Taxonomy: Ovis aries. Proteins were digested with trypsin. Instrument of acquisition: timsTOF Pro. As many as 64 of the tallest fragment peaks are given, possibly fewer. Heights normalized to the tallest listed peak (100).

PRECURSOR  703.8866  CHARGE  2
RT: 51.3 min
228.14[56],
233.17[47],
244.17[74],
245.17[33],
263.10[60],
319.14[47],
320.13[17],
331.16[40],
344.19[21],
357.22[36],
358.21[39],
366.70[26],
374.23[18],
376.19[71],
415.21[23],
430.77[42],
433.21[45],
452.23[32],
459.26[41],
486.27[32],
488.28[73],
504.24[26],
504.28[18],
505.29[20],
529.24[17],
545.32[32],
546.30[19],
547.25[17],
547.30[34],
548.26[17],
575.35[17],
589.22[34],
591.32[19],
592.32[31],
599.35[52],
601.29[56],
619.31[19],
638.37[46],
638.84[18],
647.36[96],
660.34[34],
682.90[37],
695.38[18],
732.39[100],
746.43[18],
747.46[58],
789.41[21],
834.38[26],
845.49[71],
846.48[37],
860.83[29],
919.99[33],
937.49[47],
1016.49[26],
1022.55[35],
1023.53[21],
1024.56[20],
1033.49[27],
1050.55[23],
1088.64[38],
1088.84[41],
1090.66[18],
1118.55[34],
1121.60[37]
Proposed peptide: [Carbamyl]-AGFLDLKDFLPK (80%); alternatively something else (20%)
Fragment ions:
244.17 y2
430.77 y7 2+
488.28 y8 2+
1088.64 y9
319.14 b3
547.25 b5
660.34 b6
529.24 b5-H2O
1033.49 b9-NH3
695.38 precursor-NH3 2+